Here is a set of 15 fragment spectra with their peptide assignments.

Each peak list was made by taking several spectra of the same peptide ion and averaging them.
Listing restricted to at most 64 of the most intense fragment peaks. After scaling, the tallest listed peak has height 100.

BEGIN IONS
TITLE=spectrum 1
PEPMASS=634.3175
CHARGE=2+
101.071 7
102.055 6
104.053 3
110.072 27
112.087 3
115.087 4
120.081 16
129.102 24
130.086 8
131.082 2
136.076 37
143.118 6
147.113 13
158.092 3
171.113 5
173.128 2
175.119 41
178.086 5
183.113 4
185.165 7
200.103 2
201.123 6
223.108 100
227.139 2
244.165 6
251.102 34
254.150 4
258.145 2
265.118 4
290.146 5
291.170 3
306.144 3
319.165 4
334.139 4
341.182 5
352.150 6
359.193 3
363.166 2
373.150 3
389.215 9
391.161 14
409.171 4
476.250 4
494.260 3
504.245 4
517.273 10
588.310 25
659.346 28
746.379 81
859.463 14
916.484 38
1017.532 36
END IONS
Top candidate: SYTGLSAAQVDR
Assignment confidence: 0.99
Could also be: n/a
Share of listed intensity explained: 78%; Bond coverage: 10 of 11; Protein's organism: Escherichia coli
Labelled peaks:
  101.071 immonium Q
  112.087 immonium R-NH3
  136.076 immonium Y
  143.118 internal-GL-CO
  158.092 y1-NH3
  171.113 internal-GL
  173.128 internal-LS-CO
  175.119 y1
  183.113 internal-LS-H2O
  200.103 internal-AQ
  201.123 internal-LS
  223.108 a2
  251.102 b2
  258.145 internal-GLS
  265.118 internal-YT
  290.146 y2
  334.139 b3-H2O
  352.150 b3
  359.193 internal-TGLS
  389.215 y3
  391.161 b4-H2O
  409.171 b4
  504.245 b5-H2O
  517.273 y4
  588.310 y5
  659.346 y6
  746.379 y7
  859.463 y8
  916.484 y9
  1017.532 y10

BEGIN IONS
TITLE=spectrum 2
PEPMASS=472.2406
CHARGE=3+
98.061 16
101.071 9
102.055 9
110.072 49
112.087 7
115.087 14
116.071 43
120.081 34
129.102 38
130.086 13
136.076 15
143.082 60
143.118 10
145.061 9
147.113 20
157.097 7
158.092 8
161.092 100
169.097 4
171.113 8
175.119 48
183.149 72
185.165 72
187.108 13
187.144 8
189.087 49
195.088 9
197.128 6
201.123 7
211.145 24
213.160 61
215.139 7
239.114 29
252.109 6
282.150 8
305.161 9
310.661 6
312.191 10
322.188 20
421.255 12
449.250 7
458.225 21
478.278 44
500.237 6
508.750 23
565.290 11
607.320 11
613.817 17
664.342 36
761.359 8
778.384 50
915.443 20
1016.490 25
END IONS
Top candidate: TSPITHNGEGVFR
Assignment confidence: 0.99
Could also be: n/a
Share of listed intensity explained: 68%; Bond coverage: 11 of 12; Protein's organism: Escherichia coli
Labelled peaks:
  102.055 immonium E
  110.072 immonium H
  112.087 immonium R-NH3
  120.081 immonium F
  129.102 internal-GV-CO
  157.097 internal-GV
  158.092 y1-NH3
  161.092 a2
  175.119 y1
  183.149 internal-PI-CO
  187.144 internal-IT-CO
  189.087 b2
  197.128 internal-IT-H2O
  211.145 internal-PI
  215.139 internal-IT
  239.114 internal-TH
  252.109 internal-HN
  305.161 y2-NH3
  312.191 internal-PIT
  322.188 y2
  421.255 y3
  449.250 internal-PITH
  458.225 y8++
  478.278 y4
  500.237 y9-NH3++
  508.750 y9++
  565.290 y10++
  607.320 y5
  613.817 y11++
  664.342 y6
  761.359 y7-NH3
  778.384 y7
  915.443 y8
  1016.490 y9

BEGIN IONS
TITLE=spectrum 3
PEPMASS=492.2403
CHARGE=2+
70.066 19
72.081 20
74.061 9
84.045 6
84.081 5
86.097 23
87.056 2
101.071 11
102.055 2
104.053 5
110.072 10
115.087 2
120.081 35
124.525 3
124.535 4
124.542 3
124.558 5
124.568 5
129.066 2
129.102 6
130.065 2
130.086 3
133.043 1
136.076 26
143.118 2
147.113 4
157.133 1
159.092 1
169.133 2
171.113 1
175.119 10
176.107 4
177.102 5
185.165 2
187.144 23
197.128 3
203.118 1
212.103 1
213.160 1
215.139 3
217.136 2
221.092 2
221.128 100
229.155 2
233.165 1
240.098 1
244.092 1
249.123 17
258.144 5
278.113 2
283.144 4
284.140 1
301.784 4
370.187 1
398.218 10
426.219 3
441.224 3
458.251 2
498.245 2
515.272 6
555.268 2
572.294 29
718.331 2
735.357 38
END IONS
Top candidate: TFYGGPWR
Assignment confidence: 0.99
Could also be: n/a
Share of listed intensity explained: 60%; Bond coverage: 5 of 7; Protein's organism: Escherichia coli
Labelled peaks:
  70.066 immonium P
  74.061 a1
  120.081 immonium F
  136.076 immonium Y
  159.092 immonium W
  175.119 y1
  212.103 internal-GGP
  221.092 internal-YG
  221.128 a2
  249.123 b2
  278.113 internal-YGG
  284.140 internal-PW
  441.224 y3-NH3
  458.251 y3
  498.245 y4-NH3
  515.272 y4
  555.268 y5-NH3
  572.294 y5
  718.331 y6-NH3
  735.357 y6

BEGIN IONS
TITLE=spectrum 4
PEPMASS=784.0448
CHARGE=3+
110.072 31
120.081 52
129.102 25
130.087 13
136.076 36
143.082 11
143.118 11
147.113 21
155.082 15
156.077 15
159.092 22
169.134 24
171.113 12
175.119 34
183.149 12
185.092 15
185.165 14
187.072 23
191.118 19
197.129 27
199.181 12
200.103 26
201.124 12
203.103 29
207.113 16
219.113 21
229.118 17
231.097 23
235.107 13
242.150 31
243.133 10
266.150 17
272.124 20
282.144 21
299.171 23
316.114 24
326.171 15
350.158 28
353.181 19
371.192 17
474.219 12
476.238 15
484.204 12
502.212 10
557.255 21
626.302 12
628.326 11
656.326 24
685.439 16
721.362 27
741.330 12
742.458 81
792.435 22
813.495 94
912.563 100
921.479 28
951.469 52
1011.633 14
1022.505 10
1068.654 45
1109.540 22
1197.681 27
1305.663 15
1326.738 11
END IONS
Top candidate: TEDGVLVDESPVSAPLDYLHGH
Assignment confidence: 0.90
Could also be: n/a
Share of listed intensity explained: 25%; Bond coverage: 10 of 21; Protein's organism: Escherichia coli
Labelled peaks:
  110.072 immonium H
  136.076 immonium Y
  156.077 y1
  203.103 a2
  231.097 b2
  272.124 internal-DGV
  326.171 internal-PLD
  350.158 y3
  371.192 internal-SPVS
  474.219 a5
  476.238 y8++
  484.204 b5-H2O
  502.212 b5
  626.302 y5
  741.330 y6
  951.469 y8
  1022.505 y9
  1109.540 y10
  1305.663 y12

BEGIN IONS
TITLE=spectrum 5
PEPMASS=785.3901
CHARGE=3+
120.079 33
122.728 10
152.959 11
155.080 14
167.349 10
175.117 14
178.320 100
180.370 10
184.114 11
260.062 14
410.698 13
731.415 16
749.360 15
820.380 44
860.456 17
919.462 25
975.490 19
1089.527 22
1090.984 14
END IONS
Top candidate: TAHPDVQAVFAQNDEMALGALR
Assignment confidence: 0.90
Could also be: n/a
Share of listed intensity explained: 56%; Bond coverage: 8 of 21; Protein's organism: Escherichia coli
Labelled peaks:
  120.079 immonium F
  155.080 b2-H2O
  175.117 y1
  410.698 b8++
  731.415 y7
  749.360 b7
  820.380 b8
  860.456 y8
  919.462 b9
  975.490 y9
  1089.527 y10

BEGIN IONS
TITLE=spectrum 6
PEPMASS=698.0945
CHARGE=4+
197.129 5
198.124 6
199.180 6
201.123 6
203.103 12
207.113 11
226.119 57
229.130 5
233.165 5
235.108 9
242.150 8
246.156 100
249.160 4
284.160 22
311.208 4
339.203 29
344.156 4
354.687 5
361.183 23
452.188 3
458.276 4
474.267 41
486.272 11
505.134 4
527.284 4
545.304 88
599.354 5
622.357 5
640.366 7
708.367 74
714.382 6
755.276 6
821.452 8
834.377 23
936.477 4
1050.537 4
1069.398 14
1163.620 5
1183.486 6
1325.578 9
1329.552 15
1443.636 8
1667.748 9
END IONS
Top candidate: TTVPQIFIDAQHIGGC[Carbamidomethyl]DDLYALDAR
Assignment confidence: 0.90
Could also be: n/a
Share of listed intensity explained: 83%; Bond coverage: 11 of 24; Protein's organism: Escherichia coli
Labelled peaks:
  197.129 internal-VP
  198.124 internal-PQ-CO
  201.123 internal-TV
  203.103 b2
  207.113 internal-YA-CO
  226.119 internal-PQ
  229.130 y2-NH3
  235.108 internal-YA
  242.150 internal-QI
  246.156 y2
  284.160 b3-H2O
  339.203 internal-PQI
  344.156 y3-NH3
  354.687 y6++
  361.183 y3
  452.188 internal-DAQH
  474.267 y4
  486.272 internal-PQIF
  527.284 b5
  545.304 y5
  599.354 internal-PQIFI
  622.357 b6-H2O
  640.366 b6
  708.367 y6
  714.382 internal-PQIFID
  821.452 y7
  936.477 y8
  1325.578 y12

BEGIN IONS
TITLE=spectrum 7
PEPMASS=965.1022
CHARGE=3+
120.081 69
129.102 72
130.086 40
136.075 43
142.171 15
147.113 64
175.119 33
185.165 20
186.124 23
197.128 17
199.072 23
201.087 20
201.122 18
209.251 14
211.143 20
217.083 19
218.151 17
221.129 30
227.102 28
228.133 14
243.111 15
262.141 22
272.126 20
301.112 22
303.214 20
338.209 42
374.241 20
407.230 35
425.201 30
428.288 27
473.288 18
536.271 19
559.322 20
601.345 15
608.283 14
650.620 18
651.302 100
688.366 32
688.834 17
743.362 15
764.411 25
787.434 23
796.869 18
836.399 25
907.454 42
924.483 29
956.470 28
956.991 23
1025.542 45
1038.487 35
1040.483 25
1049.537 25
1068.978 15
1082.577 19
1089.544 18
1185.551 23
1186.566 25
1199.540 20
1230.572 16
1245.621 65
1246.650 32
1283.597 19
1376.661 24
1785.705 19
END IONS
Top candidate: SSGGGAVFHDLGNTC[Carbamidomethyl]FTFMAGKPEYDK
Assignment confidence: 0.90
Could also be: n/a
Share of listed intensity explained: 38%; Bond coverage: 9 of 26; Protein's organism: Escherichia coli
Labelled peaks:
  120.081 immonium F
  129.102 y1-H2O
  130.086 y1-NH3
  136.075 immonium Y
  147.113 y1
  228.133 internal-GAV
  243.111 internal-GGGA
  262.141 y2
  425.201 y3
  651.302 y5
  836.399 y7
  907.454 y8
  1038.487 y9
  1185.551 y10
  1186.566 y10 isotope
  1199.540 b13
  1230.572 y21-NH3++
  1283.597 b14-NH3

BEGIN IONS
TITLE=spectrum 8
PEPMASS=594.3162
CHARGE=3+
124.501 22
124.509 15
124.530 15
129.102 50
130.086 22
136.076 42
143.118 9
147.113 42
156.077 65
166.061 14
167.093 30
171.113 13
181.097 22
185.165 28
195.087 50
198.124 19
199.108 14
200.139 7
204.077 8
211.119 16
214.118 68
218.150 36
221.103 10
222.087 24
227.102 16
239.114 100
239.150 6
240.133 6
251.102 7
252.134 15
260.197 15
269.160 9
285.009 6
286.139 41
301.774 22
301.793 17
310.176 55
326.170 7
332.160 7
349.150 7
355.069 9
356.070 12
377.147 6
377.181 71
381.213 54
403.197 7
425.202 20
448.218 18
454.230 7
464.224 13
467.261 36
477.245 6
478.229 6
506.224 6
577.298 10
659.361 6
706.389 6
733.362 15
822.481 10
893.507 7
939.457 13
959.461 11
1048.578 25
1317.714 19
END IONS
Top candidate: THPQPTAPEVQKPTLH
Assignment confidence: 0.99
Could also be: n/a
Share of listed intensity explained: 25%; Bond coverage: 7 of 15; Protein's organism: Escherichia coli
Labelled peaks:
  156.077 y1
  211.119 a2
  221.103 b2-H2O
  239.114 b2
  269.160 y2
  326.170 internal-PEV
  454.230 internal-PEVQ
  464.224 b4
  467.261 y4
  659.361 y12++
  733.362 b7
  822.481 y7
  959.461 b9
  1048.578 y9
  1317.714 y12

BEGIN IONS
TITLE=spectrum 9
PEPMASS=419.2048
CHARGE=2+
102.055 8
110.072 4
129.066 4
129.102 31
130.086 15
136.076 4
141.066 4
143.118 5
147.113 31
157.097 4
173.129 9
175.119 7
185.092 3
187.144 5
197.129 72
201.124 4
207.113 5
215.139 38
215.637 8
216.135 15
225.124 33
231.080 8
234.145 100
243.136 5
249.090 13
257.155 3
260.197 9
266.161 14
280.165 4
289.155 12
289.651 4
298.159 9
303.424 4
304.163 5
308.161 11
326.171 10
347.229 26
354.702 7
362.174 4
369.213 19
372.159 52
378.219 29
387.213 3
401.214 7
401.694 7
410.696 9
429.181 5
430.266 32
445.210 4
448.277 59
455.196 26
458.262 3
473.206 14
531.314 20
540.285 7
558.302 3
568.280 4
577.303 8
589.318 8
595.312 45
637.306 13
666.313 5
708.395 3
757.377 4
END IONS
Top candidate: TM[Oxidation]VDDLK
Assignment confidence: 0.90
Could also be: n/a
Share of listed intensity explained: 15%; Bond coverage: 3 of 6; Protein's organism: Escherichia coli
Labelled peaks:
  129.102 y1-H2O
  130.086 y1-NH3
  147.113 y1
  185.092 b2-CH4SO
  231.080 b2-H2O
  249.090 b2
  260.197 y2
  410.696 precursor-NH3++
  473.206 y4-NH3
  589.318 y5

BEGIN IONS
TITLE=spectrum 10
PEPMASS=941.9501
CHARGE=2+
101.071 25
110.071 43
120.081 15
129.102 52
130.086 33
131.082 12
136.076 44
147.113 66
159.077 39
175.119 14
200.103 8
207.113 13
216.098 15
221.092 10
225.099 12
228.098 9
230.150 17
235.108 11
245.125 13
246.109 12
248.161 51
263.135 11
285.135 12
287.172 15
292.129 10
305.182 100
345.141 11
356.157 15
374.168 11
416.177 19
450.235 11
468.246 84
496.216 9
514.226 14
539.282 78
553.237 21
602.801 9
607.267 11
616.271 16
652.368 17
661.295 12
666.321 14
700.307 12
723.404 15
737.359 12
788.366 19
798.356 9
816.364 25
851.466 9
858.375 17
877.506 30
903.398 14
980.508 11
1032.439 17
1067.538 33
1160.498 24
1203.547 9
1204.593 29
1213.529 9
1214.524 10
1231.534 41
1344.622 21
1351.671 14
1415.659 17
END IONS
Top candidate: TGSQGTFHSEQAIAYGTK
Assignment confidence: 0.99
Could also be: n/a
Share of listed intensity explained: 89%; Bond coverage: 15 of 17; Protein's organism: Escherichia coli
Labelled peaks:
  101.071 immonium Q
  110.071 immonium H
  120.081 immonium F
  129.102 y1-H2O
  130.086 y1-NH3
  131.082 a2
  136.076 immonium Y
  147.113 y1
  159.077 b2
  200.103 internal-QA
  207.113 internal-AY-CO
  216.098 internal-SQ
  221.092 internal-YG
  225.099 internal-HS
  228.098 b3-H2O
  230.150 y2-H2O
  235.108 internal-AY
  246.109 b3
  248.161 y2
  285.135 internal-FH
  287.172 y3-H2O
  292.129 internal-AYG
  305.182 y3
  345.141 internal-SEQ
  356.157 b4-H2O
  374.168 b4
  416.177 internal-SEQA
  450.235 y4-H2O
  468.246 y4
  514.226 b6-H2O
  539.282 y5
  602.801 y11++
  607.267 b12-H2O++
  616.271 b12++
  652.368 y6
  661.295 b7-H2O
  723.404 y7
  788.366 a8
  798.356 b8-H2O
  816.364 b8
  851.466 y8
  903.398 b9
  980.508 y9
  1032.439 b10
  1067.538 y10
  1160.498 b11
  1203.547 a12
  1204.593 y11
  1213.529 b12-H2O
  1214.524 b12-H2O isotope
  1231.534 b12
  1344.622 b13
  1351.671 y12
  1415.659 b14

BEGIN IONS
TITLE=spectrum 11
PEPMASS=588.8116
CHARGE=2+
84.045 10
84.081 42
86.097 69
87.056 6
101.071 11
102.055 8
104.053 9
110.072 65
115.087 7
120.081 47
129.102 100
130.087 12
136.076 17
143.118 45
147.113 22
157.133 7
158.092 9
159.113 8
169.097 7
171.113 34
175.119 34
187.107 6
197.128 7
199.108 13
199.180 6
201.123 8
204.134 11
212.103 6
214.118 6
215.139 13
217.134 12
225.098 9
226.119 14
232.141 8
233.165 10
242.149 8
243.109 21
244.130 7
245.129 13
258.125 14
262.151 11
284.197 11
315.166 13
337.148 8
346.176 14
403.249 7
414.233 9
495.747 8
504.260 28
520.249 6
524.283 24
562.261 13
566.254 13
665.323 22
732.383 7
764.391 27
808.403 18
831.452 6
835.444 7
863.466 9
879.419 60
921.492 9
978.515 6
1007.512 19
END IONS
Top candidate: TPFVAHPALHS
Assignment confidence: 0.99
Could also be: n/a
Share of listed intensity explained: 28%; Bond coverage: 5 of 10; Protein's organism: Escherichia coli
Labelled peaks:
  86.097 immonium L/I
  110.072 immonium H
  120.081 immonium F
  171.113 a2
  199.108 b2
  225.098 y2-H2O
  243.109 y2
  346.176 b3
  524.283 y5
  732.383 y7
  831.452 y8
  978.515 y9

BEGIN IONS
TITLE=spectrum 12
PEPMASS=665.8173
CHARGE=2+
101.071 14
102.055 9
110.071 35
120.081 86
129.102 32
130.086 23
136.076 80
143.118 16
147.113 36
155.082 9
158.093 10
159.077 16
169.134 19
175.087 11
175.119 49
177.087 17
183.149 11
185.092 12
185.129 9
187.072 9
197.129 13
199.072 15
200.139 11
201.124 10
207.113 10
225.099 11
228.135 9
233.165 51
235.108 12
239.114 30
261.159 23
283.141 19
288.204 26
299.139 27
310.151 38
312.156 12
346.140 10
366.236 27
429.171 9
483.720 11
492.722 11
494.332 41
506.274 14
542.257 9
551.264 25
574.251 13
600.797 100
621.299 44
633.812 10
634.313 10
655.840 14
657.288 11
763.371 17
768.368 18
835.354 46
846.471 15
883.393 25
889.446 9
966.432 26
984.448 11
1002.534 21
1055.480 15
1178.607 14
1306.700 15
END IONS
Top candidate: THAPVDFDTAVAS
Assignment confidence: 0.99
Could also be: n/a
Share of listed intensity explained: 30%; Bond coverage: 9 of 12; Protein's organism: Escherichia coli
Labelled peaks:
  110.071 immonium H
  120.081 immonium F
  159.077 y2-H2O
  177.087 y2
  239.114 b2
  310.151 b3
  312.156 internal-PVD
  483.720 b9-H2O++
  492.722 b9++
  506.274 b5
  574.251 internal-PVDFD
  621.299 b6
  768.368 b7
  883.393 b8
  966.432 b9-H2O
  984.448 b9
  1055.480 b10

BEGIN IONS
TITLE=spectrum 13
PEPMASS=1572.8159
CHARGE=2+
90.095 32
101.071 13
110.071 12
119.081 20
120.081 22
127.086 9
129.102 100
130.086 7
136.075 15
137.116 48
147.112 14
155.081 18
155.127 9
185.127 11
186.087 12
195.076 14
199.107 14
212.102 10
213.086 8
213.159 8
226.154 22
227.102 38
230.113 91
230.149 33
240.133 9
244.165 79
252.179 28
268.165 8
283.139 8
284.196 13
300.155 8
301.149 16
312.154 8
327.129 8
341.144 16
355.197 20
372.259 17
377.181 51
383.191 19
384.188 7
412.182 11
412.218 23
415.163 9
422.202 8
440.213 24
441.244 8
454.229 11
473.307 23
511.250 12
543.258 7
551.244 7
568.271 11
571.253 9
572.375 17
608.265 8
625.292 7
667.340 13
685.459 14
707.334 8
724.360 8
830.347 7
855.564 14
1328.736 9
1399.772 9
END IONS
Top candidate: TQFMGPEGVANVSLSNIAGESAEGLLVTKPK
Assignment confidence: 0.90
Could also be: n/a
Share of listed intensity explained: 55%; Bond coverage: 11 of 30; Protein's organism: Escherichia coli
Labelled peaks:
  101.071 immonium Q
  120.081 immonium F
  129.102 y1-H2O
  130.086 y1-NH3
  147.112 y1
  212.102 b2-H2O
  213.086 b2-NH3
  226.154 y2-H2O
  230.113 b2
  244.165 y2
  283.139 internal-NVS-H2O
  284.196 internal-GLL
  300.155 internal-EGL
  301.149 internal-NVS
  341.144 internal-GPEG
  372.259 y3
  377.181 b3
  383.191 internal-PEGV
  384.188 internal-PEGV isotope
  415.163 internal-MGPE
  454.229 internal-PEGVA
  473.307 y4
  568.271 internal-PEGVAN
  572.375 y5
  685.459 y6
  830.347 b8-H2O
  855.564 y8
  1328.736 y13
  1399.772 y14

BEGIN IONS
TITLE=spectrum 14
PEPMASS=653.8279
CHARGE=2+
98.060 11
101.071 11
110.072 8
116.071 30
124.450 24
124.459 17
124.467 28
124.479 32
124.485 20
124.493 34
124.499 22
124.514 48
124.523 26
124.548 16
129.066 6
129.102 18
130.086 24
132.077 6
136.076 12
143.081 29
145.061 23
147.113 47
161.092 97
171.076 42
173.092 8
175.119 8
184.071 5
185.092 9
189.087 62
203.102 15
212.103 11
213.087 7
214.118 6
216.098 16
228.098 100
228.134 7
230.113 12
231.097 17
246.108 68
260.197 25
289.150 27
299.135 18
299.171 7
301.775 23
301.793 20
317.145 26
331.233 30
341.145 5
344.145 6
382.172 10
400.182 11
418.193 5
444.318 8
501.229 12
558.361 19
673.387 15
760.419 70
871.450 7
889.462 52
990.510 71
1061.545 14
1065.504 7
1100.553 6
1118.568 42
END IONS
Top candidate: TSGATESDNLAIK
Assignment confidence: 0.99
Could also be: n/a
Share of listed intensity explained: 69%; Bond coverage: 11 of 12; Protein's organism: Escherichia coli
Labelled peaks:
  101.071 internal-GA-CO
  129.066 internal-GA
  129.102 y1-H2O
  130.086 y1-NH3
  145.061 internal-SG
  147.113 y1
  161.092 a2
  171.076 b2-H2O
  173.092 internal-AT
  189.087 b2
  203.102 internal-TE-CO
  212.103 internal-GAT-H2O
  213.087 internal-TE-H2O
  216.098 internal-SGA
  228.098 b3-H2O
  228.134 internal-NL
  230.113 internal-GAT
  231.097 internal-TE
  246.108 b3
  260.197 y2
  289.150 a4
  299.135 b4-H2O
  299.171 internal-NLA
  317.145 b4
  331.233 y3
  400.182 b5-H2O
  418.193 b5
  444.318 y4
  558.361 y5
  673.387 y6
  760.419 y7
  871.450 y8-H2O
  889.462 y8
  990.510 y9
  1061.545 y10
  1100.553 y11-H2O
  1118.568 y11

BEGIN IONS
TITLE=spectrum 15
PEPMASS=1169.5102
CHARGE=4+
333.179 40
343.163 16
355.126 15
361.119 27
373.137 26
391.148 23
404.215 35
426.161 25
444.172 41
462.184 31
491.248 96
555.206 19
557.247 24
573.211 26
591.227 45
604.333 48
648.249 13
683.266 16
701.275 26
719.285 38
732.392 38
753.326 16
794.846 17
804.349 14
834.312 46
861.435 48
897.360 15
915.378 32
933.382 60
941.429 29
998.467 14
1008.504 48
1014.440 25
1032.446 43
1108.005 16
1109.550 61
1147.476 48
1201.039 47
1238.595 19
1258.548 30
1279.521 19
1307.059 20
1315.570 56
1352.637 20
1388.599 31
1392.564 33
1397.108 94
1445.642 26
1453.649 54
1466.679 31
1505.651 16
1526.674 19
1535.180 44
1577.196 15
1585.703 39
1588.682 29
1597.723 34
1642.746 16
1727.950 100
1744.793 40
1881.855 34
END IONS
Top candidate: STDSAEGADVVDMNLTYLYNDGEFWHFMNNETFEQLSADAK
Assignment confidence: 0.99
Could also be: n/a
Share of listed intensity explained: 84%; Bond coverage: 32 of 40; Protein's organism: Escherichia coli
Labelled peaks:
  333.179 y3
  343.163 internal-GADV
  361.119 internal-DMN
  373.137 b4-H2O
  391.148 b4
  404.215 y4
  444.172 b5-H2O
  462.184 b5
  491.248 y5
  573.211 b6-H2O
  591.227 b6
  604.333 y6
  648.249 b7
  701.275 b8-H2O
  719.285 b8
  732.392 y7
  834.312 b9
  861.435 y8
  915.378 b10-H2O
  933.382 b10
  941.429 y16++
  1008.504 y9
  1014.440 b11-H2O
  1032.446 b11
  1108.005 y18++
  1109.550 y10
  1147.476 b12
  1201.039 y20++
  1238.595 y11
  1258.548 y21++
  1307.059 y22-NH3++
  1315.570 y22++
  1352.637 y12
  1388.599 y23-NH3++
  1392.564 b14
  1397.108 y23++
  1453.649 y24++
  1466.679 y13
  1505.651 b15
  1526.674 y25-NH3++
  1535.180 y25++
  1577.196 y26-NH3++
  1585.703 y26++
  1588.682 b16-H2O
  1597.723 y14
  1744.793 y15
  1881.855 y16

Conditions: Material from Escherichia coli was analysed. Fragmentation type: HCD.